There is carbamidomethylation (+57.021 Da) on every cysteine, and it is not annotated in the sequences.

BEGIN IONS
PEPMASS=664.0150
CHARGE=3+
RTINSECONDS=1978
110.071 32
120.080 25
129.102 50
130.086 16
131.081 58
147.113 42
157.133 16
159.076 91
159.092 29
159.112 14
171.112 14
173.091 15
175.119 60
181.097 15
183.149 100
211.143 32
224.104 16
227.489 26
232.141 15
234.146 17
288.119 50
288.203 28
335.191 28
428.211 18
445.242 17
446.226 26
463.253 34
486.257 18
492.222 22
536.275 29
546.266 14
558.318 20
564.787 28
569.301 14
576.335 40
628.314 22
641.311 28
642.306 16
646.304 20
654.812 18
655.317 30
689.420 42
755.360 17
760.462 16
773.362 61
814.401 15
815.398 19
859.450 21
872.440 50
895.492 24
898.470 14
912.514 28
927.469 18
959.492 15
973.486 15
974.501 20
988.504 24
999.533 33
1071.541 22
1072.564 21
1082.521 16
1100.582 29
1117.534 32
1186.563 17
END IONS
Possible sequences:
#1 SAELN[Ammonia-loss]KEVTSSTALIQTSK 65%
#2 none of these 35%
Precursor neutral mass: 1989.023 Da
Ions assigned: {"159.076": "b2+", "131.081": "a2+", "288.119": "b3+", "129.102": "y1-H2O+", "147.113": "y1+", "689.420": "y6+", "576.335": "y5+", "463.253": "y4+", "159.092": "y3-H2O++", "335.191": "y3+", "446.226": "y4-NH3+", "558.318": "y5-H2O+", "755.360": "b7+", "234.146": "y2+", "445.242": "y4-H2O+", "642.306": "b13-H2O++", "760.462": "y7+", "130.086": "y1-NH3+"}

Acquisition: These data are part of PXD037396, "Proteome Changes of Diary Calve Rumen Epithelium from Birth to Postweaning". Organism of origin: Bos taurus. Proteins were proteolysed with trypsin. Instrument: Q Exactive HF (fragmentation by HCD).